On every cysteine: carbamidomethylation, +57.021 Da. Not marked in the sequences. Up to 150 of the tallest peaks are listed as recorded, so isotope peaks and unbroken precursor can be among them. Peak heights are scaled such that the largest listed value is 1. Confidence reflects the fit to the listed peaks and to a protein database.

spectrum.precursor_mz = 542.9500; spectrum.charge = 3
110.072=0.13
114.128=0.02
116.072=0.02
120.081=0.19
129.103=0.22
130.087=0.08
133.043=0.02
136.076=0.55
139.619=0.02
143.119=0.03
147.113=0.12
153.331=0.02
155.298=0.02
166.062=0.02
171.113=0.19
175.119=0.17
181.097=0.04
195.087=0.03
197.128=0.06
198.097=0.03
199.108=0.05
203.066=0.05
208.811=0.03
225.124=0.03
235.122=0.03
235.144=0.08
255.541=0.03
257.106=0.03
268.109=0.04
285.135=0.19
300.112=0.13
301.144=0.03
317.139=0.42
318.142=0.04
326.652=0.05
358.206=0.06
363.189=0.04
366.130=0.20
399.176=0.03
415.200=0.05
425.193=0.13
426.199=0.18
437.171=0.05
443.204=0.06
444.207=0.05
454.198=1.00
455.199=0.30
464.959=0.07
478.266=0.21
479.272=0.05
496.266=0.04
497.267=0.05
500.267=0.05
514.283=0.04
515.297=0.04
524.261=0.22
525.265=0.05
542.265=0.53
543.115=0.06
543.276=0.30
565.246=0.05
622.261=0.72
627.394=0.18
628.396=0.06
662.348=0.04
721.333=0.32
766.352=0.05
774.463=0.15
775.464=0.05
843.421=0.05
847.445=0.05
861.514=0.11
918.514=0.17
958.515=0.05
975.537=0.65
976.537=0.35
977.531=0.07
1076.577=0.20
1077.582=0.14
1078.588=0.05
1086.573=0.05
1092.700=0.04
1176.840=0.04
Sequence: CRHPTGGSFIRPNK
Match probability: 0.99
Calculated mass: 1625.8209 Da; Intensity explained: 50%; Bonds covered: 9 of 13; Protein's organism: Homo sapiens; Precursor neutral mass: 1625.828 Da
Labelled peaks: 110.072 -> immonium H | 120.081 -> immonium F | 129.103 -> y1-H2O | 130.087 -> y1-NH3 | 133.043 -> a1 | 147.113 -> y1 | 171.113 -> internal PT-CO | 181.097 -> internal PT-H2O | 199.108 -> internal PT | 300.112 -> b2-NH3 | 317.139 -> b2 | 318.142 -> b2 13C | 326.652 -> b5^2+ | 358.206 -> y3 | 426.199 -> a3 | 437.171 -> b3-NH3 | 454.198 -> b3 | 455.199 -> b3 13C | 627.394 -> y5 | 628.396 -> y5 13C | 774.463 -> y6 | 775.464 -> y6 13C | 918.514 -> y8 | 958.515 -> y9-NH3 | 975.537 -> y9 | 976.537 -> y9 13C | 1076.577 -> y10 | 1077.582 -> y10 13C | 1078.588 -> y10 13C2

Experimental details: organism=Homo sapiens. HEK293T cell lysate digested and fractionated offline into 12 fractions; each fraction analysed by LC-MS/MS on a Q Exactive in duplicate (A/B). The sample: strain: HEK293T; material: cells; method: Q Exactive, data-dependent MS/MS. Proteolysis was carried out with trypsin. The fragmentation method was HCD.